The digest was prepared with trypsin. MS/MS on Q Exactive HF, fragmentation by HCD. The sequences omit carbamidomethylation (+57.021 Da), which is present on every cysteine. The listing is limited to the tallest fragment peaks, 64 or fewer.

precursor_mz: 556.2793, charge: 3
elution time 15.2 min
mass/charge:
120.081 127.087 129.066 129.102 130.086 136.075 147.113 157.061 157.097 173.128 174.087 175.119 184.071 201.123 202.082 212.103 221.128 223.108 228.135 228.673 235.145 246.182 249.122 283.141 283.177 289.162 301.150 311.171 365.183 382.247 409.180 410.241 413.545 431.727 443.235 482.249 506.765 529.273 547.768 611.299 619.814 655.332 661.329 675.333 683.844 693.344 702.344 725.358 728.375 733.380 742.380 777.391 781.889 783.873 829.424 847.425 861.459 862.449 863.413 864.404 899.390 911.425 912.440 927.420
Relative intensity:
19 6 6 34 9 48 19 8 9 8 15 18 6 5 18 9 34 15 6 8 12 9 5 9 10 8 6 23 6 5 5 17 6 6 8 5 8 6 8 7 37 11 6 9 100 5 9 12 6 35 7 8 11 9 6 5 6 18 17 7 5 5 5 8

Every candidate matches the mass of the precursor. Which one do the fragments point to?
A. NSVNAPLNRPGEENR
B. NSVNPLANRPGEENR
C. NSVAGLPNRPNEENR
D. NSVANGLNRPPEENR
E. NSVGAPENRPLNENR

E.

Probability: 99%
Assignments:
a2: 174.087
y1: 175.119
b2-H2O: 184.071
b2: 202.082
internal-VGA: 228.135
b3-H2O: 283.141
y2: 289.162
b3: 301.150
y8(2+): 506.765
y10-NH3(2+): 611.299
y10(2+): 619.814
y11(2+): 655.332
y12-NH3(2+): 675.333
y12(2+): 683.844
y6-NH3: 725.358
y13(2+): 733.380
y6: 742.380